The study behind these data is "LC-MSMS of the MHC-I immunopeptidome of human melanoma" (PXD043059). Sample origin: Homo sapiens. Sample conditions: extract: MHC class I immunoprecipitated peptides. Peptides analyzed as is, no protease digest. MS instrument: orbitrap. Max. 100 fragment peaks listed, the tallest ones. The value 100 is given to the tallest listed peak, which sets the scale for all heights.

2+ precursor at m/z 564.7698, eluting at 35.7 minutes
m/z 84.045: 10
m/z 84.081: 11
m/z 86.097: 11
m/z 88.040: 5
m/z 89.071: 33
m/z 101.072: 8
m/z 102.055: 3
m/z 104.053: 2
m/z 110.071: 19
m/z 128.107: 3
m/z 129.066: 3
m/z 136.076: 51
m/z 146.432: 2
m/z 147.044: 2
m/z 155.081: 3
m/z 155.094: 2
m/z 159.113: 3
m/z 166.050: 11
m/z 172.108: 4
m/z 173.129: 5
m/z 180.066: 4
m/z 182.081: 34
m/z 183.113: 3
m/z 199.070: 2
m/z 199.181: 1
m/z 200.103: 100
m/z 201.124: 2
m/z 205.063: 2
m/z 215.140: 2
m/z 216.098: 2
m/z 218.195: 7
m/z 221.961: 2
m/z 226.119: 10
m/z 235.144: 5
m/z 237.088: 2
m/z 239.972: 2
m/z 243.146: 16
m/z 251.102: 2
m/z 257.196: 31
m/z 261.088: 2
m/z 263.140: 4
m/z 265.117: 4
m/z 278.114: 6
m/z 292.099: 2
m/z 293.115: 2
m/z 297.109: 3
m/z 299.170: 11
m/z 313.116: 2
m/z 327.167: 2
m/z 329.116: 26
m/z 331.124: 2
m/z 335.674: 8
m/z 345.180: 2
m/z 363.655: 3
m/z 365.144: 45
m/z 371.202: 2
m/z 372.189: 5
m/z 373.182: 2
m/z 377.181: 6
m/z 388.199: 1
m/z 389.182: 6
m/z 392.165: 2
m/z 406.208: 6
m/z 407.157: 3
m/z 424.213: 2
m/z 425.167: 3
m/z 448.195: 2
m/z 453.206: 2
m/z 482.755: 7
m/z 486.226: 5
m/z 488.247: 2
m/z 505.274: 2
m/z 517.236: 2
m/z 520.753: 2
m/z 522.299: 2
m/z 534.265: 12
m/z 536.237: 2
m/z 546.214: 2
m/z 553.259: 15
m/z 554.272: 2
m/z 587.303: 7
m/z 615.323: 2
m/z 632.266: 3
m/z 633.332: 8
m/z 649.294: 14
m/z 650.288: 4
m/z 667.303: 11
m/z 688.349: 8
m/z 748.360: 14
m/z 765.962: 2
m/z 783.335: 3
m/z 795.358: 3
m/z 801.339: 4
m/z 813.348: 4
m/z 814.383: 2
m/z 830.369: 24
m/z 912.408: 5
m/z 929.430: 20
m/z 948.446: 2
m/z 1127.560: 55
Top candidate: AQVYNKQDY
Estimated confidence: 0.99
Modifications: none
Formula: C50H73N13O17
Calculated mass: 1127.5247 Da
Error: +0.3 ppm
Matched intensity: 45%
Bond coverage: 7 of 8
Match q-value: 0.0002
Protein: Phosphatidylinositol 4-phosphate 3-kinase C2 domain-containing subunit alpha (PIK3C2A, O00443)
Protein positions: 65-73
Stretches of unproven order: A1-Q2
Labelled peaks: imm Q-NH3 at 84.045, imm K-NH3 at 84.081, imm D at 88.040, imm Q at 101.072, imm Y at 136.076, a2 at 172.108, y1 at 182.081, b2 at 200.103, y2 at 297.109, b3 at 299.170, int. NKQ at 371.202, int. KQD at 372.189, int. VYN at 377.181, int. YNK at 406.208, y3-H2O at 407.157, y3 at 425.167, int. NKQD at 486.226, int. VYNK at 505.274, int. YNKQ at 534.265, y4-NH3 at 536.237, y4 at 553.259, y5-H2O at 649.294, y5 at 667.303, y6-NH3 at 813.348, y6 at 830.369, y7-NH3 at 912.408, y7 at 929.430